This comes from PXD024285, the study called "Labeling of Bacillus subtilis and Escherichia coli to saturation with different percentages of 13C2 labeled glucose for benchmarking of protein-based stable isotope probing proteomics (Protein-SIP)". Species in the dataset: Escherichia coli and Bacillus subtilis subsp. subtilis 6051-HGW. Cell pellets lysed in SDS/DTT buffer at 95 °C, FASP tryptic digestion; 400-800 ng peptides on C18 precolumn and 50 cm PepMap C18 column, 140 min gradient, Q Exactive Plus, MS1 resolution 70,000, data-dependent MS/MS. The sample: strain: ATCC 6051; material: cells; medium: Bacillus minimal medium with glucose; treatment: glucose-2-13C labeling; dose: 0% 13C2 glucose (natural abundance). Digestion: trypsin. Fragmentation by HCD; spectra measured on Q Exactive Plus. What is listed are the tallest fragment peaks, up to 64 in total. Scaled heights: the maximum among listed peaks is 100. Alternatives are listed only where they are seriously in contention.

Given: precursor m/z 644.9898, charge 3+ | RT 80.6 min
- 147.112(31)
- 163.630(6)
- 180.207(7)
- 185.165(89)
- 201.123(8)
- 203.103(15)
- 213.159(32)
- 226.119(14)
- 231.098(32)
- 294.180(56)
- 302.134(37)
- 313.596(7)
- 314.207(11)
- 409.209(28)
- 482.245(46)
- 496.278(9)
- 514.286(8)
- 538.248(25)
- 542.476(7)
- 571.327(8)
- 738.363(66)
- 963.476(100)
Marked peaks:
963.48	y8
185.17	a2
738.36	y6
294.18	y2
482.25	y8^2+
302.13	int(TEA)
231.10	int(TE)
213.16	b2
147.11	y1
409.21	y3
538.25	y4
203.10	int(TE-28)
226.12	int(PQ)
314.21	b3
496.28	b5-18
201.12	int(VT)
514.29	b5
Candidate: LVTEALDNNPQSIEDFK, 0.99
Modified residues: none | Formula: C84H133N21O31 | Calculated mass: 1931.9476 Da | Precursor mass error: -0.0 ppm | Explained intensity: 94% | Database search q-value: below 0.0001 | Organism: Bacillus subtilis | Measured neutral mass: 1931.948 Da | Stretches of unproven order: L1-V2, E4-A5, L6-N9, P10-Q11, S12-I13